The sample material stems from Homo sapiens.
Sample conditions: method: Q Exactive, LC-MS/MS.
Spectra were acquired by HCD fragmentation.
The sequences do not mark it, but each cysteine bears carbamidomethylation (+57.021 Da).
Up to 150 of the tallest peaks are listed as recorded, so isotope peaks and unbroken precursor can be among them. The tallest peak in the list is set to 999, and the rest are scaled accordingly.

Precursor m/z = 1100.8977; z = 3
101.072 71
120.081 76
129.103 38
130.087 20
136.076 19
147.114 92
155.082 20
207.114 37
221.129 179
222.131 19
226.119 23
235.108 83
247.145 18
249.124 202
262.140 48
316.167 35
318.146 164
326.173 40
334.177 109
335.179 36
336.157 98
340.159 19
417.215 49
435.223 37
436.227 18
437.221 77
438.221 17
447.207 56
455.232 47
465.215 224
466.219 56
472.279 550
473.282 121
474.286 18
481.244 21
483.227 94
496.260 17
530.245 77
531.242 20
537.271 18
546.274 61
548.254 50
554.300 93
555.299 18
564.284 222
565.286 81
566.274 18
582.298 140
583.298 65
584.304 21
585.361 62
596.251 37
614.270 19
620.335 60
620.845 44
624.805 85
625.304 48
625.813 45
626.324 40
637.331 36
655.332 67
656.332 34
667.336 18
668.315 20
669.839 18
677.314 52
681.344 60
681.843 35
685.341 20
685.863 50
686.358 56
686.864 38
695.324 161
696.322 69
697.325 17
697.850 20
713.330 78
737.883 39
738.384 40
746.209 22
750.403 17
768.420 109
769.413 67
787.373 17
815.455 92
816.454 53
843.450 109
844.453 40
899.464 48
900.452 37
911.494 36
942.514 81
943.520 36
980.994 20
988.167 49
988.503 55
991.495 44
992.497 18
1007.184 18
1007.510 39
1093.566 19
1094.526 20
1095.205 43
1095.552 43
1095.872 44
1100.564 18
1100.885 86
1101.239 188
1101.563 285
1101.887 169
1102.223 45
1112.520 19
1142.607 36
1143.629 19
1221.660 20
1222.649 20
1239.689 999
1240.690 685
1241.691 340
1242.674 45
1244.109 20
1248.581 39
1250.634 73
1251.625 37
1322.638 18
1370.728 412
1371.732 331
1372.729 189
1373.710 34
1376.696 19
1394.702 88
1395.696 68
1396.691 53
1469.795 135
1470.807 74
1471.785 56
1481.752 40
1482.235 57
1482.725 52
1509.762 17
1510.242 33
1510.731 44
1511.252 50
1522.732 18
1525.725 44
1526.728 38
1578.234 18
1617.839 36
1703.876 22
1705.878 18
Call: GGYSLYYFNRKTFSFVMPSLVEEIPLDK - 90%
PTMs: none
Molecular formula: C156H230N34O43S
Monoisotopic mass: 3299.6577 Da
Mass error: +4.1 ppm
Matched intensity: 50%
Protein: Glucose-6-phosphate exchanger SLC37A4 (SLC37A4, O43826)
Observed mass: 3299.671 Da
Order not shown by the fragments: G1-F13, S14-F15, P18-L20, P25-L26
Fragment annotation: 120.081 is F immonium; 129.103 is y_1-H2O; 130.087 is y_1-NH3; 136.076 is Y immonium; 147.114 is y_1; 262.140 is y_2; 316.167 is internal-SFV-H2O; 318.146 is internal-TFS-H2O; 326.173 is internal-PLD; 334.177 is internal-SFV; 335.179 is internal-SFV M+1; 336.157 is internal-TFS; 465.215 is internal-SFVM; 466.219 is internal-SFVM M+1; 472.279 is y_4; 473.282 is y_4 M+1; 474.286 is y_4 M+2; 481.244 is internal-FSFV; 483.227 is internal-TFSF; 585.361 is y_5; 620.335 is y_11++; 655.332 is internal-PSLVEE; 656.332 is internal-PSLVEE M+1; 685.863 is y_12++; 843.450 is y_7; 844.453 is y_7 M+1; 942.514 is y_8; 943.520 is y_8 M+1; 1095.205 is prec-NH3+++; 1221.660 is y_11-H2O; 1239.689 is y_11; 1240.690 is y_11 M+1; 1241.691 is y_11 M+2; 1370.728 is y_12; 1371.732 is y_12 M+1; 1372.729 is y_12 M+2; 1469.795 is y_13; 1470.807 is y_13 M+1; 1511.252 is b_26-H2O++; 1703.876 is y_15